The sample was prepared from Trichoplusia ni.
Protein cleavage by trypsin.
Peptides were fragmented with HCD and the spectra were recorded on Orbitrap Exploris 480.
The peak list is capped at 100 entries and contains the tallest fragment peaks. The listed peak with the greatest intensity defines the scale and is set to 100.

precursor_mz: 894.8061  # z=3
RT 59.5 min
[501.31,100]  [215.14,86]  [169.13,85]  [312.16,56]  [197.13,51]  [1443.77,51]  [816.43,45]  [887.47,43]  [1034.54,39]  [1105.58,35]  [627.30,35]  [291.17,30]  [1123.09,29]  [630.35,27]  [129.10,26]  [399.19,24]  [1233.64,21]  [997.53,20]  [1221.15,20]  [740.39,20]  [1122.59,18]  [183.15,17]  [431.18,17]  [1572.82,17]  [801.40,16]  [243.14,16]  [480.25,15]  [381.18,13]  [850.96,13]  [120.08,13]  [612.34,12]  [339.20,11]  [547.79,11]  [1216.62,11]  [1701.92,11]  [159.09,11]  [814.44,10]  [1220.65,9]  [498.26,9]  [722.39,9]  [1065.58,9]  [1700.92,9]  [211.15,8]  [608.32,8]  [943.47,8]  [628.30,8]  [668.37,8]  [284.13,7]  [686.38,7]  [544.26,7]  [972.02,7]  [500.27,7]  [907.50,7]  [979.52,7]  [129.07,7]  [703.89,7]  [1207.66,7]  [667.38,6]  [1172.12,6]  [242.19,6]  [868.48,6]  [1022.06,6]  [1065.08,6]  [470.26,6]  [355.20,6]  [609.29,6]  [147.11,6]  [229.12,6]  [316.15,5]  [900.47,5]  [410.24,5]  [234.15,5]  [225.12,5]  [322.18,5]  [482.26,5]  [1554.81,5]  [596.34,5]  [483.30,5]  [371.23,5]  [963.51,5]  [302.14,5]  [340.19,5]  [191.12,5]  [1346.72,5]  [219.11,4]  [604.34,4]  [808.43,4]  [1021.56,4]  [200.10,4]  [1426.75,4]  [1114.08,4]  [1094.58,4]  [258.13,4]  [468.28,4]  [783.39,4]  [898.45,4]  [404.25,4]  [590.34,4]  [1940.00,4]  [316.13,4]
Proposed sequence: EIPVDSVEIKEPIQAFAWEPIGSK (99%)
Mods: none | Molecular formula: C124H192N28O38 | Precursor error: +0.5 ppm | Matched intensity: 85% | Bond coverage: 22 of 23 | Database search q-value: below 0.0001 | Protein: Eukaryotic translation initiation factor 3 subunit B (LOC113494682, A0A7E5VL21) | Position in protein: 438-461 | Order not shown by the fragments: E1-I2
Identified fragments:
y1: 147.11
y2: 234.15
y3: 291.17
y4: 404.25
y5: 501.31
y6: 630.35
y7: 816.43
y8: 887.47
y9: 1034.54
y10: 1105.58
y11: 1233.64
y12: 1346.72
y13: 1443.77
y13^2: 722.39
y14: 1572.82
y15: 1700.92
y15^2: 850.96
y16^2: 907.50
y17^2: 972.02
y18^2: 1021.56
y19^2: 1065.08
y20^2: 1122.59
y21^2: 1172.12
y22^2: 1220.65
b2: 243.14
b3: 340.19
b7: 740.39
y1-H2O: 129.10
y5-H2O: 483.30
y6-H2O: 612.34
y11-NH3: 1216.62
y11-H2O^2: 608.32
y13-NH3: 1426.75
y14-H2O: 1554.81
y17-NH3^2: 963.51
y20-NH3^2: 1114.08
b2-H2O: 225.12
b3-H2O: 322.18
a2: 215.14
int. PV-CO: 169.13
int. IP-CO: 183.15
int. AF-CO: 191.12
int. PV: 197.13
int. QA: 200.10
int. IP: 211.15
int. AF: 219.11
int. VE: 229.12
int. IK: 242.19
int. AW: 258.13
int. VDS-H2O: 284.13
int. VDS: 302.14
int. PVD: 312.16
int. WE: 316.13
int. SVE: 316.15
int. PIQ: 339.20
int. KEP: 355.20
int. EIK: 371.23
int. PVDS: 399.19
int. PIQA: 410.24
int. DSVE: 431.18
int. IKEP: 468.28
int. PVDSV: 498.26
int. EIKE: 500.27
int. PVDSVE: 627.30
Imm-F: 120.08
Imm-W: 159.09
y18^2 M+1: 1022.06
y19^2 M+1: 1065.58
y20^2 M+1: 1123.09
y22^2 M+1: 1221.15
y15 M+1: 1701.92